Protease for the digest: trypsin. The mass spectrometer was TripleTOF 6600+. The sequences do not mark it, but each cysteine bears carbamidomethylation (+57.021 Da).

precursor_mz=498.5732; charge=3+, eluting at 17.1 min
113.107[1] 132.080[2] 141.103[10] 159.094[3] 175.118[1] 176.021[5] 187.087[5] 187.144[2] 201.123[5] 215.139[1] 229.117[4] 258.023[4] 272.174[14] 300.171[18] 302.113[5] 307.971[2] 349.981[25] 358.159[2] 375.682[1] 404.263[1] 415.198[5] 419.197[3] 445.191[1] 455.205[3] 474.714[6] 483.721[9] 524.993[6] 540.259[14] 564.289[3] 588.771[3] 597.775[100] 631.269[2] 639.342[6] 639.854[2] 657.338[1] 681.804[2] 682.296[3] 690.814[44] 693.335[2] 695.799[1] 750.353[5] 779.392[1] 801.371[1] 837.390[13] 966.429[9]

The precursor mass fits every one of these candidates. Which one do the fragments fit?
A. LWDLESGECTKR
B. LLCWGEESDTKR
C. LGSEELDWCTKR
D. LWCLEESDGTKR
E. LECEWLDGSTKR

Answer: A

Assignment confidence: very high, 99%
Interpreted peaks: 175.12 = y1, 404.26 = y3, 564.29 = y4, 693.34 = y5, 750.35 = y6, 375.68 = y6^2, 837.39 = y7, 419.20 = y7^2, 966.43 = y8, 483.72 = y8^2, 540.26 = y9^2, 597.78 = y10^2, 690.81 = y11^2, 300.17 = b2, 415.20 = b3, 801.37 = b7, 474.71 = y8-18^2, 588.77 = y10-18^2, 681.80 = y11-18^2, 682.30 = y11-17^2, 272.17 = a2, 201.12 = internal-DL-28, 229.12 = internal-DL, 302.11 = internal-WD, 358.16 = internal-DLE, 445.19 = internal-DLES, 159.09 = Imm-W